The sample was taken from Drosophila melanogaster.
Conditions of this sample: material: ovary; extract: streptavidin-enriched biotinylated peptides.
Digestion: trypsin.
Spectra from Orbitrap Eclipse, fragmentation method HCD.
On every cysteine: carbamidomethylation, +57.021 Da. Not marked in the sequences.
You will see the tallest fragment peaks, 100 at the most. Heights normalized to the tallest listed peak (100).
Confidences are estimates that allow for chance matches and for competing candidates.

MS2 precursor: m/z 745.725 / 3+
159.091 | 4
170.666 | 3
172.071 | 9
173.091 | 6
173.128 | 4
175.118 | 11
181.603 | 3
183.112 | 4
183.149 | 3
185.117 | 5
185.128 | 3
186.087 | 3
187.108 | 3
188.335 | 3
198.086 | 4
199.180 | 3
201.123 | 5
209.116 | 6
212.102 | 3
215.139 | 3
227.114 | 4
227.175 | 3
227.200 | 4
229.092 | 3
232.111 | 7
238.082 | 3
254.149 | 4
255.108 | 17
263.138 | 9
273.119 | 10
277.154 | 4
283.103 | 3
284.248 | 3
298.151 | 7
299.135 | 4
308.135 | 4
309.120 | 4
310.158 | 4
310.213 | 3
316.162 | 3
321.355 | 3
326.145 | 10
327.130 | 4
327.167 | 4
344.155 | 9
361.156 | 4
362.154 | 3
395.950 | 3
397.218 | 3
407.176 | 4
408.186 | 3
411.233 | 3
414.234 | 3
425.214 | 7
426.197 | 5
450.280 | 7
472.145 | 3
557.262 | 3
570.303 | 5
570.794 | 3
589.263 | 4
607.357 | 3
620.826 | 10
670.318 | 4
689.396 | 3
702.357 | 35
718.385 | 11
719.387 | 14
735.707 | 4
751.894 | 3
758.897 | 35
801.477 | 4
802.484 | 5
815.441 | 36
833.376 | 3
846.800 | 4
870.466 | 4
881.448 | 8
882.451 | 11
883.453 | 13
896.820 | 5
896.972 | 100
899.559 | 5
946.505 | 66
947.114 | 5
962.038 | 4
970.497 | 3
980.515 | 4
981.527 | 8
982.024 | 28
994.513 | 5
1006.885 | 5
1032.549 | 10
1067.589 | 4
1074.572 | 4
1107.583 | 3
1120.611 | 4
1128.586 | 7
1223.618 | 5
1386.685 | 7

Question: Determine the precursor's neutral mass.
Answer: 2234.153 Da, the result of (m/z minus 1.00728) times 3.

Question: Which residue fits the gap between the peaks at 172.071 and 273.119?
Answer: Gap 101.048: threonine (T), residue mass 101.048.

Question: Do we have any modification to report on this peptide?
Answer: No modification to report.

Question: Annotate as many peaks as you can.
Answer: y1 (175.12); y6 (719.39); y9++ (570.30); y10++ (620.83); y11++ (702.36); y14++ (896.97); y15++ (946.51); y16++ (982.02); y17++ (1032.55); b2 (172.07); b3 (273.12); b4 (344.16); b13++ (758.90); b14++ (815.44); y10-NH3 (1223.62); y11-NH3 (1386.69); b3-H2O (255.11); b4-H2O (326.15); b4-NH3 (327.13); b5-H2O (425.21); b5-NH3 (426.20); b6-NH3 (589.26); a4 (316.16); int(TA) (173.09); int(SI-CO) (173.13); int(SI-H2O) (183.11); int(IA) (185.13); int(LL-CO) (199.18); int(SI) (201.12); int(LL) (227.18); int(VY) (263.14); int(YL) (277.15); int(ICS) (361.16)

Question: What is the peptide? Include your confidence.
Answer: GNTAVYLLYTYTRICSIAR
Conf.: 0.99

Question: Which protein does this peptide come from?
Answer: Probable arginine--tRNA ligase, cytoplasmic (ArgRS, Q9VXN4), residues 534 to 552.